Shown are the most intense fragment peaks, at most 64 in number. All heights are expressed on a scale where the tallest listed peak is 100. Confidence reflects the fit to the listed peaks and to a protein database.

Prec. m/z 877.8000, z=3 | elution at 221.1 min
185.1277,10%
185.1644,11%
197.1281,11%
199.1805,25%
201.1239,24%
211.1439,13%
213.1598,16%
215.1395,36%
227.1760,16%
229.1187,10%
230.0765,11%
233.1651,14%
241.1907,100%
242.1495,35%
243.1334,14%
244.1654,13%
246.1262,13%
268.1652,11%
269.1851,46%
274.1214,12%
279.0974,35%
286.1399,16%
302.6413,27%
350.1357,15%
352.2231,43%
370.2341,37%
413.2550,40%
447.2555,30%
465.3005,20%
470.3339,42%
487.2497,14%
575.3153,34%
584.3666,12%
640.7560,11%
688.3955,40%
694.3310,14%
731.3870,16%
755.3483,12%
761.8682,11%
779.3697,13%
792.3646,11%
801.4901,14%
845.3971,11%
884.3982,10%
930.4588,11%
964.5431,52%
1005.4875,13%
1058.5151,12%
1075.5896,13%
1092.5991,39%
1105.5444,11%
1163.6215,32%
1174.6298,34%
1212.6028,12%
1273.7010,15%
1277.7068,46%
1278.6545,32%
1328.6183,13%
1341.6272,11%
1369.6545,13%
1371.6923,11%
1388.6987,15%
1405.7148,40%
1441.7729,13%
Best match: (ac)-IITITGTQDQIQNAQYLLQNSVK
Estimated probability: 0.99
Modifications: acetylation on the N-terminus; Formula: C115H191N31O39; Mass error: -5.1 ppm; Share of listed intensity explained: 50%; From protein: Heterogeneous nuclear ribonucleoprotein K (HNRNPK, P61978); Taxon: Homo sapiens; Neutral mass: 2630.378 Da; Order not fixed by the main ion series: I1-I2, I4-T5, G6-Q12, N20-K23
Ions assigned: 447.2555 (y4) | 575.3153 (y5) | 688.3955 (y6) | 801.4901 (y7) | 964.5431 (y8) | 1092.5991 (y9) | 1163.6215 (y10) | 1277.7068 (y11) | 269.1851 (b2) | 370.2341 (b3) | 584.3666 (b5) | 1075.5896 (y9-NH3) | 1388.6987 (y12-NH3) | 352.2231 (b3-H2O) | 465.3005 (b4-H2O) | 241.1907 (a2) | 197.1281 (IT-H2O internal) | 199.1805 (LL-CO internal) | 215.1395 (IT internal) | 227.1760 (LL internal) | 242.1495 (QI internal)

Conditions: Derived from Homo sapiens. Sample details: strain: OVISE; material: cultured cells; genotype: ARID1A mutant with tet-inducible wild-type ARID1A; treatment: vehicle (DMSO); time: 96 h; medium: RPMI 1640 with 10% fetal calf serum. The sample was digested using trypsin. Fragmentation: HCD.